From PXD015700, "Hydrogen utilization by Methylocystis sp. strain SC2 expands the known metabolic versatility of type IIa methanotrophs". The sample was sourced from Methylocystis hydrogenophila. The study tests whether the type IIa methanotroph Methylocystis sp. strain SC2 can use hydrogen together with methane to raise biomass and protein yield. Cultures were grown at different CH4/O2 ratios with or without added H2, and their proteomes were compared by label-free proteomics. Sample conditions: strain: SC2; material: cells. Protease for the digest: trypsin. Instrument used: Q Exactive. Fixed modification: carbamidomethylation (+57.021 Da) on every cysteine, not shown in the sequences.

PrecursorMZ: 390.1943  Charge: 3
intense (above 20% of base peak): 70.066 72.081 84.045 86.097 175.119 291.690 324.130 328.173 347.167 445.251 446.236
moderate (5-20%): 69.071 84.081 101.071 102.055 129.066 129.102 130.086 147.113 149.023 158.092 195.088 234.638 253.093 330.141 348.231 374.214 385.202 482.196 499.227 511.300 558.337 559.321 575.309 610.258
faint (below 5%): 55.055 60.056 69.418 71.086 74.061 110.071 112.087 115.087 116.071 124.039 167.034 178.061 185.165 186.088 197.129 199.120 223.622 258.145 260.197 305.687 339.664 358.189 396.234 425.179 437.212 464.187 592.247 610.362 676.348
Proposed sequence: GHETGQIVGDR
Certainty: very high, 99%
Formula: C47H77N17O18; Precursor mass error: -1.9 ppm; Explained intensity: 57%; Backbone bonds with an ion: 8 of 10; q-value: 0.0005; Measured neutral mass: 1167.561 Da; Stretches of unproven order: G1-H2, G9-D10
Peak annotations: 86.10 = immonium L/I; 72.08 = immonium V; 347.17 = y3; 446.24 = y4; 175.12 = y1; 84.05 = immonium E-H2O; 324.13 = b3; 610.26 = b6; 195.09 = b2; 559.32 = y5; 101.07 = immonium Q; 158.09 = y1-NH3; 102.06 = immonium E; 330.14 = y3-NH3; 482.20 = b5; 112.09 = immonium R-NH3; 425.18 = b4; 464.19 = b5-H2O; 186.09 = int GQ; 110.07 = immonium H; 74.06 = immonium T; 223.62 = y4²⁺; 592.25 = b6-H2O